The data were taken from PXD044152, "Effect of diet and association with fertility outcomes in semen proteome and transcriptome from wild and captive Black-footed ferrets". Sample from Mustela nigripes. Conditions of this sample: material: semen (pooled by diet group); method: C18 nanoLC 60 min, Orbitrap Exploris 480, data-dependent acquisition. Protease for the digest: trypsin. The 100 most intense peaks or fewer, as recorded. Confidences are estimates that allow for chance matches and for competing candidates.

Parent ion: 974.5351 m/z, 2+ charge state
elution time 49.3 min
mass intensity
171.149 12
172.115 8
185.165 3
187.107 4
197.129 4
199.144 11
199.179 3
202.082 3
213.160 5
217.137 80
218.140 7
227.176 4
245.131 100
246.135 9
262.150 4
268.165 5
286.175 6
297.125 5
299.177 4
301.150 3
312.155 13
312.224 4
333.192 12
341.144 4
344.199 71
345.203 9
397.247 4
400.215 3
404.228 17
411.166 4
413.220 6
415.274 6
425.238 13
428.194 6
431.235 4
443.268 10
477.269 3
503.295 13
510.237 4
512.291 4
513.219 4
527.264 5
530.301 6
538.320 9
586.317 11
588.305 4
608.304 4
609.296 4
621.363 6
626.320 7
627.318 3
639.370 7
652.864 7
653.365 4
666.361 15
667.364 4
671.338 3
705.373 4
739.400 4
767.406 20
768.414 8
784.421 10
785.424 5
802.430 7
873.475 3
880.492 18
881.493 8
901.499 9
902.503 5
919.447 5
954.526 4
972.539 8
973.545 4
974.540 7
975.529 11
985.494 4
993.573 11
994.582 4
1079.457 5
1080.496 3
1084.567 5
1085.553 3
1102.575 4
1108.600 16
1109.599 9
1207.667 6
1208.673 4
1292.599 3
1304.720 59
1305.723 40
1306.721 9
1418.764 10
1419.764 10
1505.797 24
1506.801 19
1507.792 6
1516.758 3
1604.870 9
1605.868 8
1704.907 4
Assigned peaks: 333.19 -> y2 +WK, 404.23 -> y3 +A, 503.30 -> y4 +V, 666.36 -> y5 +Y, 767.41 -> y6 +T, 880.49 -> y7 +L, 993.57 -> y8 +I, 1108.60 -> y9 +D, 1207.67 -> y10 +V, 1304.72 -> y11 +P, 652.86 -> y11++, 1418.76 -> y12 +N, 1505.80 -> y13 +S, 1604.87 -> y14 +V, 245.13 -> b2 +MI, 344.20 -> b3 +V, 443.27 -> b4 +V, 530.30 -> b5 +S, 512.29 -> b5-H2O, 217.14 -> a2, 415.27 -> a4, 171.15 -> int(VV-CO), 185.17 -> int(IV-CO), 187.11 -> int(VS), 197.13 -> int(PV), 199.14 -> int(VV), 199.18 -> int(IL-CO), 202.08 -> int(SN), 213.16 -> int(IV), 227.18 -> int(IL), 268.17 -> int(VVS-H2O), 286.18 -> int(VVS), 301.15 -> int(VSN), 312.16 -> int(PVD), 400.22 -> int(VVSN), 425.24 -> int(PVDI), 477.27 -> int(LTYV), 538.32 -> int(PVDIL), 639.37 -> int(PVDILT), 218.14 -> a2 isotope, 246.14 -> b2 isotope, 345.20 -> b3 isotope, 653.37 -> y11++ isotope, 667.36 -> y5 isotope, 768.41 -> y6 isotope, 881.49 -> y7 isotope, 994.58 -> y8 isotope, 1109.60 -> y9 isotope, 1208.67 -> y10 isotope, 1305.72 -> y11 isotope, 1306.72 -> y11 2nd isotope, 1419.76 -> y12 isotope, 1506.80 -> y13 isotope, 1507.79 -> y13 2nd isotope, 1605.87 -> y14 isotope
Best hit: MIVVSNPVDILTYVAWK (prob. 0.99)
Modifications: none | Elemental formula: C92H146N20O24S | Monoisotopic mass: 1947.0540 Da | Error: +0.9 ppm | Share of listed intensity explained: 77% | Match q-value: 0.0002 | Order not shown by the fragments: M1-I2, W16-K17